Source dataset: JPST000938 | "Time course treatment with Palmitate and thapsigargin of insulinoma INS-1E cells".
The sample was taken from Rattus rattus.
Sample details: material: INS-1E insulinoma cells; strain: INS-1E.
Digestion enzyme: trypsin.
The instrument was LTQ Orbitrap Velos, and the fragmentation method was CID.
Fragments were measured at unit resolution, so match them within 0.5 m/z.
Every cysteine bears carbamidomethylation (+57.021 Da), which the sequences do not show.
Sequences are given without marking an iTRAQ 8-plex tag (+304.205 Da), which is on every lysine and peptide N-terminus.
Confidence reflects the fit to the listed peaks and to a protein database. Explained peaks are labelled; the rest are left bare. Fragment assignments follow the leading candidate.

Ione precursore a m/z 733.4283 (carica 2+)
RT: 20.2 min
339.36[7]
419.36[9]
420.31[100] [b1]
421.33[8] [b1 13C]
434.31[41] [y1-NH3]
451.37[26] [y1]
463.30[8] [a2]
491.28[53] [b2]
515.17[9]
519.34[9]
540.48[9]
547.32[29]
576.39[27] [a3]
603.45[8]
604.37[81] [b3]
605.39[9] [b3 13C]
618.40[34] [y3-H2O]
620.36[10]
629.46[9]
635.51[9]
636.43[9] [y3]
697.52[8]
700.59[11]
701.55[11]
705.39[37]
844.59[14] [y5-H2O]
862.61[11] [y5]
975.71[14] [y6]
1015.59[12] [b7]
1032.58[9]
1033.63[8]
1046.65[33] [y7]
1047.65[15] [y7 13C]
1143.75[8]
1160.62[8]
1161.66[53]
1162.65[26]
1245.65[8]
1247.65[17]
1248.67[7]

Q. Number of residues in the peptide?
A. Its length is 8 residues.

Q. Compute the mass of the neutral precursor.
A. Evaluating 2 × (m/z − 1.00728) gives 1464.842 Da.

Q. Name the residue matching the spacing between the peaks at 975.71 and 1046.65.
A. The residue matching the gap of 70.94 is alanine (A), residue mass 71.04.

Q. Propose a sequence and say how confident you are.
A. {"DALEPGQK": "probable, 95%"}